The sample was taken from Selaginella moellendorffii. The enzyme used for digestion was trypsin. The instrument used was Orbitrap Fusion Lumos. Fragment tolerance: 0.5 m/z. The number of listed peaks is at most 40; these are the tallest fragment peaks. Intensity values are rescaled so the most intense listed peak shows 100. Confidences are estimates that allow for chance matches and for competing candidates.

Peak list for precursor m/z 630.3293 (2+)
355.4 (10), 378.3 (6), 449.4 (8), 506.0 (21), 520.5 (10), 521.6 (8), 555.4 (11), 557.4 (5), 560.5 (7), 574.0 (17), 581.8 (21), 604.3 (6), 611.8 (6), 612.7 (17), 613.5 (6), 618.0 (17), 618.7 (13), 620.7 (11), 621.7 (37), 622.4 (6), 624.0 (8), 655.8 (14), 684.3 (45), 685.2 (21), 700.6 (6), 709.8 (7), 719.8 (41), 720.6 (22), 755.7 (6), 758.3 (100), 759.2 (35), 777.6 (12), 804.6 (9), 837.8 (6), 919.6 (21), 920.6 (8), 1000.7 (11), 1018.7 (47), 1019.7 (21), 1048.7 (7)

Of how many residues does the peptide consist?
11 residues in total.

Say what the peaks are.
560.5,y5
574.0,y10(2+)
621.7,precursor-H2O(2+)
700.6,b6
804.6,y7
919.6,y8
920.6,y8+i
1000.7,b9
1018.7,y9
1019.7,y9+i

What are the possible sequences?
IKVDEDGNELK
Certainty: 99%
Competing matches: n/a

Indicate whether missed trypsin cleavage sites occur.
Uncut after K2; total 1.

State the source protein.
Uncharacterized protein (SELMODRAFT_447248, D8SXY9), residues 106 to 116 (other genes whose proteins hold it: 1).

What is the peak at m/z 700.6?
Assignment for m/z 700.6: b6, i.e. the first 6 residues (IKVDED), charge 1+.

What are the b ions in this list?
b6 and b9.